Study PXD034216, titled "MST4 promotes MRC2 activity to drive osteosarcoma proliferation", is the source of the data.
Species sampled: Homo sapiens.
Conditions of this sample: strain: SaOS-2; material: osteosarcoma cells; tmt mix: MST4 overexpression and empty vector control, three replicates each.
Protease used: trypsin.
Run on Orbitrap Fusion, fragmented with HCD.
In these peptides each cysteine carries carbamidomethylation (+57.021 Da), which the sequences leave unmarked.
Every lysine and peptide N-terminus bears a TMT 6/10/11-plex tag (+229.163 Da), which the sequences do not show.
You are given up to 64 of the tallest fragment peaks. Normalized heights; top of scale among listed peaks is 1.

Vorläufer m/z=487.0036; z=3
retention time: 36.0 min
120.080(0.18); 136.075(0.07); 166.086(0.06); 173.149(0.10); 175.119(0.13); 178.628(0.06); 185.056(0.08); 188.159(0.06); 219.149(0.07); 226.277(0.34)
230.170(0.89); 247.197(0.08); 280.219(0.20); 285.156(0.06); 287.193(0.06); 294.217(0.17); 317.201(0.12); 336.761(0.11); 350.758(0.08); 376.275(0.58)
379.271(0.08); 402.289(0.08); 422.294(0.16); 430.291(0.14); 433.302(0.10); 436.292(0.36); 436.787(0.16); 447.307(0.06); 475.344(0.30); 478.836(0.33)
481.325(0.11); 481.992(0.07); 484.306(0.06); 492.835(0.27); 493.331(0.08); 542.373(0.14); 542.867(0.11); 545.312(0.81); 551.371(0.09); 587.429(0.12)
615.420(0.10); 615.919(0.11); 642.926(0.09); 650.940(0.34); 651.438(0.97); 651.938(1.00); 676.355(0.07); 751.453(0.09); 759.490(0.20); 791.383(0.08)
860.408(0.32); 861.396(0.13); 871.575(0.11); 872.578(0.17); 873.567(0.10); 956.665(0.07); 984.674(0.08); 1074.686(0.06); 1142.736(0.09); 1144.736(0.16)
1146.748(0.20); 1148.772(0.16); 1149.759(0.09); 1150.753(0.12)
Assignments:
230.170: intact tag
285.156: internal LGN
294.217: b1++
350.758: b2++
376.275: y1
379.271: b3++
436.292: b4++
436.787: y6++
475.344: y2
481.325: precursor-NH3+++
492.835: b5++
542.373: b6++
587.429: b1
759.490: y5
871.575: b4
872.578: y6
956.665: a5
984.674: b5
Proposed sequence: KLGNLVK
Confidence in the match: almost certain, 98%
Modifications: only the fixed ones | Formula: C59[13C]12H126N13[15N]3O15 | Error: -0.9 ppm | Bond coverage: 6 of 6 | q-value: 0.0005 | From protein: BRO1 domain-containing protein BROX (BROX, Q5VW32) | Taxon: Homo sapiens | Order taken from the database: none